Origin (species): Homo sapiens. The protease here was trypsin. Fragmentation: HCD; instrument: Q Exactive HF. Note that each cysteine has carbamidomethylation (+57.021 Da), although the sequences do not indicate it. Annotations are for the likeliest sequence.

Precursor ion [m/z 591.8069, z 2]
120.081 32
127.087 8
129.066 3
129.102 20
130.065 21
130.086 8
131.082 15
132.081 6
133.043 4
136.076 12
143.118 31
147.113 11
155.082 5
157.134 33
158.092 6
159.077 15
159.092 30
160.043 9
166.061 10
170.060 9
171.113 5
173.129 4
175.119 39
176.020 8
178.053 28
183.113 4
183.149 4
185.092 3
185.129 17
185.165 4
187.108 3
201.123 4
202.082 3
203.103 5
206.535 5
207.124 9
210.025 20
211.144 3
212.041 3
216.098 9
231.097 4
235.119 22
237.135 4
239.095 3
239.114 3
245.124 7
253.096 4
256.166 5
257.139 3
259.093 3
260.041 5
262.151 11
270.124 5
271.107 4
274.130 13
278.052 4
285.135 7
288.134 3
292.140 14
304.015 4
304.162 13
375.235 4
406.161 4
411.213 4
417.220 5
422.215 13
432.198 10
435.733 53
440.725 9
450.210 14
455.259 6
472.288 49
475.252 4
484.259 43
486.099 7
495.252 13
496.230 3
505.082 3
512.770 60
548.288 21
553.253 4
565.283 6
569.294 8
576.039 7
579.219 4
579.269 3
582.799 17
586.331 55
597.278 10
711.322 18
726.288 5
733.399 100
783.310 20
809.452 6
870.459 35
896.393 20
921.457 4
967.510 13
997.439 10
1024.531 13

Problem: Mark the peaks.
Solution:
* 175.119 = y1
* 262.151 = y2
* 375.235 = y3
* 472.288 = y4
* 586.331 = y5
* 733.399 = y6
* 870.459 = y7
* 435.733 = y7++
* 967.510 = y8
* 484.259 = y8++
* 1024.531 = y9
* 512.770 = y9++
* 548.288 = y10++
* 159.077 = b2
* 216.098 = b3
* 450.210 = b5
* 597.278 = b6
* 711.322 = b7
* 921.457 = b9
* 158.092 = y1-NH3
* 245.124 = y2-NH3
* 455.259 = y4-NH3
* 475.252 = y8-H2O++
* 432.198 = b5-H2O
* 579.269 = b6-H2O
* 496.230 = b10-NH3++
* 131.082 = a2
* 422.215 = a5
* 582.799 = precursor-H2O++
* 127.087 = internal GP-CO
* 129.066 = internal AG
* 155.082 = internal GP
* 173.129 = internal LS-CO
* 183.113 = internal LS-H2O
* 183.149 = internal PL-CO
* 201.123 = internal LS
* 207.124 = internal PH-CO
* 211.144 = internal PL
* 235.119 = internal PH
* 257.139 = internal HF-CO
* 285.135 = internal HF
* 292.140 = internal GPH
* 120.081 = immonium F

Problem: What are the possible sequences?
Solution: SAGPHFNPLSR
ID confidence: 99%